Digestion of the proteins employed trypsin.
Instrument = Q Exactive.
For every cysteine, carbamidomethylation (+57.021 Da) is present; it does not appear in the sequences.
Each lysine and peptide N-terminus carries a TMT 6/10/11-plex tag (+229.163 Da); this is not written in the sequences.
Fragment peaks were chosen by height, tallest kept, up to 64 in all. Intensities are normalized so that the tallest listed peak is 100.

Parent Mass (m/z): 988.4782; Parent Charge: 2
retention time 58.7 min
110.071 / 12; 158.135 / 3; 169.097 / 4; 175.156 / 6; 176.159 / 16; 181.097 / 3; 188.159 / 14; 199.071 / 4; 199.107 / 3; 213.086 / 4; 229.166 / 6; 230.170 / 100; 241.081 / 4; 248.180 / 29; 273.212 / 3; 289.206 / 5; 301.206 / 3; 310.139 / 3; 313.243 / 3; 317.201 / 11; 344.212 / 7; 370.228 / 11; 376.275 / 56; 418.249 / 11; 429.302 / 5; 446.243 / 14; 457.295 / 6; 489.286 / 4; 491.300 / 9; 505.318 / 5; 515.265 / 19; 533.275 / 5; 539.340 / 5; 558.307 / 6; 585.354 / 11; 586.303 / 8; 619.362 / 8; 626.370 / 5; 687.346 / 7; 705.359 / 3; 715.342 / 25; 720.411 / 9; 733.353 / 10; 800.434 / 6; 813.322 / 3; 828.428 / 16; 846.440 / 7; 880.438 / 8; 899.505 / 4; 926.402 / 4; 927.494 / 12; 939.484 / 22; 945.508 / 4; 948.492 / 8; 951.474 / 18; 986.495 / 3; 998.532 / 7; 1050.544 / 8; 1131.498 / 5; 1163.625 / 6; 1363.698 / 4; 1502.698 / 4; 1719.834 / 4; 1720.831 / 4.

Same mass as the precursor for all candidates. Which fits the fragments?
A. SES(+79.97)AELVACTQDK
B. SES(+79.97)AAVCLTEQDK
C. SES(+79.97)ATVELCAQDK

SES(+79.97)AELVACTQDK (A). How many b and y ions does each candidate match? 13 for A, 6 for B and 6 for C.

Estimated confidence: secure
Fragment ions: 230.170: tag ion | 376.275: y1 | 715.342: b5-98 | 939.484: p-98^2+ | 515.265: b3-98 | 951.474: y6 | 828.428: b6-98 | 446.243: b2 | 927.494: b7-98 | 418.249: a2 | 317.201: b1 | 491.300: y2 | 720.411: y4 | 586.303: b4-98 | 619.362: y3 | 1050.544: y7 | 880.438: y5 | 998.532: b8-98 | 1163.625: y8 | 289.206: a1 | 1502.698: b12-98 | 1363.698: y10 | 926.402: b6 | 813.322: b5